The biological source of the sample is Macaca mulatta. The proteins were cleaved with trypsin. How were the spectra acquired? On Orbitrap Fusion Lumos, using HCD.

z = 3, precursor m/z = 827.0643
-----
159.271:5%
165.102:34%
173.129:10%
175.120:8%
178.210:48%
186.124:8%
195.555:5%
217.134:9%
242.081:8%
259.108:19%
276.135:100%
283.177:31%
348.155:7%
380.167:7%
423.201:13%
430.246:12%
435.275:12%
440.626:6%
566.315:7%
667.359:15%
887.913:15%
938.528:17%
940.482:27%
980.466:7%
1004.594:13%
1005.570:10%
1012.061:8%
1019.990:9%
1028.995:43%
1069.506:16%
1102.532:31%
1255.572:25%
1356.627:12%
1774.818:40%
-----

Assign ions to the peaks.
y1 at 175.12; internal-GK at 186.12; b2-NH3 at 259.11; b2 at 276.14; internal-PGK at 283.18; internal-TMF at 380.17; b3 at 423.20; internal-FPGK at 430.25; y3 at 435.28; y4 at 566.32; y5 at 667.36; y15^2 at 887.91; y7 at 940.48; y17^2 at 980.47; y18-H2O^2 at 1019.99; y18^2 at 1029.00; y8 at 1069.51; y19^2 at 1102.53; y10 at 1255.57; y11 at 1356.63; y15 at 1774.82

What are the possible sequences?
FQFPGKPGTYTGEELC[Carbamidomethyl]TMFIR (99%)

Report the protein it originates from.
Apolipoprotein B-100 (APOB, F7CEU1), residues 4194 to 4214 (shared; other genes: 1).

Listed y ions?
y1, y3, y4, y5, y7, y8, y10, y11, y15, y17, y18 and y19.

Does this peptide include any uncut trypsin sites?
No missed cleavages.

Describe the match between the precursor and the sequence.
The m/z calculates to 827.0643, so the error is 0.0 ppm.